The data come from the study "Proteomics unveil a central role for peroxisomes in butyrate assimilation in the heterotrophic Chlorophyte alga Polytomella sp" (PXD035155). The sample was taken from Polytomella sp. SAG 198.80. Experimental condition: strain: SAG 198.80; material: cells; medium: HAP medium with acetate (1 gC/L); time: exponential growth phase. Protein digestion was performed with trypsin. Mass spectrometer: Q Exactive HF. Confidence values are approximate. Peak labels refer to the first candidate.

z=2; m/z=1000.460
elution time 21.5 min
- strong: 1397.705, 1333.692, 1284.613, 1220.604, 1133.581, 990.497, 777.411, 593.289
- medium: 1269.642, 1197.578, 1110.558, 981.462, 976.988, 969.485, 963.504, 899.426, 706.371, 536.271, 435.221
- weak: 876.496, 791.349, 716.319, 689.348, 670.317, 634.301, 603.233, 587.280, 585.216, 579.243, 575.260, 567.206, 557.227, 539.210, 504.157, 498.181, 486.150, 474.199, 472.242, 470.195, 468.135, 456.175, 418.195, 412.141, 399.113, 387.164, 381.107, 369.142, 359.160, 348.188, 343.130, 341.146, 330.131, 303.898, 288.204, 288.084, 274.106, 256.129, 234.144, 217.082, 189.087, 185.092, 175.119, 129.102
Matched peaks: 234.144 y(2)+; 348.188 y(3)+; 435.221 y(4)+; 536.271 y(5)+; 593.289 y(6)+; 706.371 y(7)+; 777.411 y(8)+; 963.504 y(10)+; 1110.558 y(11)+; 1197.578 y(12)+; 1284.613 y(13)+; 1397.705 y(14)+; 217.082 b(2)+; 274.106 b(3)+; 504.157 b(5)+; 603.233 b(6)+; 716.319 b(7)+; 129.102 y(1)-H2O+; 418.195 y(4)-NH3+; 689.348 y(7)-NH3+; 1133.581 y(12)-CH4SO+; 634.301 y(13)-NH3++; 1333.692 y(14)-CH4SO+; 486.150 b(5)-H2O+; 585.216 b(6)-H2O+; 189.087 a(2)+; 288.084 int(GN[Deamidated]D); 330.131 int(N[Deamidated]DV)
Suggested sequence: SEGN[Deamidated]DVLSSM[Oxidation]SVALGTSNSK (almost certain)
Mods: deamidation on N4 and oxidation on M10; Elemental formula: C79H134N22O36S; Calculated mass: 1998.9052 Da; Matched intensity: 64%; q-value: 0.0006; Neutral mass: 1998.905 Da; Order not fixed by the main ion series: S1-E2, N4-D5, S11-V12, S19-K20